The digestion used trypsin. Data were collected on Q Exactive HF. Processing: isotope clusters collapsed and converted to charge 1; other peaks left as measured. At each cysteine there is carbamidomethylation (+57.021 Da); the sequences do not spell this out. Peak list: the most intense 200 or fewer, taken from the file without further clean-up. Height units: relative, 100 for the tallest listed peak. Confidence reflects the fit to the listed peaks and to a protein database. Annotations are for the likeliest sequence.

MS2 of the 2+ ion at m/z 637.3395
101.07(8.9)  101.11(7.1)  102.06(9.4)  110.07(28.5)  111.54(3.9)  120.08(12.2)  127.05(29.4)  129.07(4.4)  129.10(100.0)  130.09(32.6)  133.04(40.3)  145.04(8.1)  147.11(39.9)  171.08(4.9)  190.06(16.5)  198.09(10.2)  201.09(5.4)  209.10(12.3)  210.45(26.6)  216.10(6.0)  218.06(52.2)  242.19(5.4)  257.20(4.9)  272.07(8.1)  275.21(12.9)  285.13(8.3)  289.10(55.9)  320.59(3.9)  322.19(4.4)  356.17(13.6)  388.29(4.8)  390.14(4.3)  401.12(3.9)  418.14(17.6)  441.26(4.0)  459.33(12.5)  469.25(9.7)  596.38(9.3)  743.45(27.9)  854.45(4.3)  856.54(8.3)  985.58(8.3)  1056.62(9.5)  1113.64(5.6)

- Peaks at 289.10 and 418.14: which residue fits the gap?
  Subtraction gives 129.04, which matches the residue mass of glutamate (E) (129.04).

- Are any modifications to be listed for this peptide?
  No, nothing to report.

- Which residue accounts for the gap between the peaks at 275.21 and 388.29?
  It works out to 113.08, which fits leucine or isoleucine (L/I) (residue mass 113.08).

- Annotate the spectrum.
  147.11	y1
275.21	y2
388.29	y3
459.33	y4
596.38	y5
743.45	y6
856.54	y7
985.58	y8
1056.62	y9
1113.64	y10
218.06	b2
289.10	b3
418.14	b4
129.10	y1-H2O
130.09	y1-NH3
257.20	y2-H2O
133.04	a1
190.06	a2
390.14	a4
101.07	GA-CO internal
129.07	GA internal
201.09	AE internal
209.10	HA internal
242.19	LK internal
285.13	FH internal
322.19	HAL internal
356.17	FHA internal
469.25	IFHA internal
101.11	immonium K
102.06	immonium E
110.07	immonium H
120.08	immonium F

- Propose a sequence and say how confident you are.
  CGAEIFHALKK, probability 0.99

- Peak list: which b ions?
  b2, b3 and b4.

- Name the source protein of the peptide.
  Enolase (eno, Q0KCE2), residues 181 to 191.